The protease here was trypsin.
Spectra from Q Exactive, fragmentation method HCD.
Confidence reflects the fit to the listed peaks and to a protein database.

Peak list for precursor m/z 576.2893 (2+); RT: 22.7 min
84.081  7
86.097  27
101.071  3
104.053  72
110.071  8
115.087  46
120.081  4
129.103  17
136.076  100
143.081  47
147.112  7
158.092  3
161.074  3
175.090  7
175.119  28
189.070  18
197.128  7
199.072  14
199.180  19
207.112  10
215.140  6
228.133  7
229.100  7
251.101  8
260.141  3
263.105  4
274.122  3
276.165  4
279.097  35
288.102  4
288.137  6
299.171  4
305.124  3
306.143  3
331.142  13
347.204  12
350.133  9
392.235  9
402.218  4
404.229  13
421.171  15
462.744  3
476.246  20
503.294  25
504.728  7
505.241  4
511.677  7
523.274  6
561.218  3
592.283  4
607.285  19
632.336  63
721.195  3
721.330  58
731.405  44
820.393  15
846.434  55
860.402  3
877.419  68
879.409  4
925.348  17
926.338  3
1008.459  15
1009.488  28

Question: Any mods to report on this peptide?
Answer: No.

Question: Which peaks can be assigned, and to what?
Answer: 175.119 (y1) | 276.165 (y2) | 404.229 (y3) | 503.294 (y4) | 632.336 (y5) | 731.405 (y6) | 846.434 (y7) | 1009.488 (y8) | 143.081 (b2) | 306.143 (b3) | 421.171 (b4) | 158.092 (y1-NH3) | 288.137 (b3-H2O) | 115.087 (a2) | 228.133 (int. VQ) | 251.101 (int. YD-CO) | 279.097 (int. YD) | 350.133 (int. AYD) | 101.071 (immonium Q) | 136.076 (immonium Y)

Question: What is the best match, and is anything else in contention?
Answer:
  AAYDVEVQTR [99%]

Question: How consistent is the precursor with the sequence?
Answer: The theoretical m/z is 576.2882, which gives an error of +1.9 ppm.

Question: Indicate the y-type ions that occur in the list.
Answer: y1, y2, y3, y4, y5, y6, y7 and y8.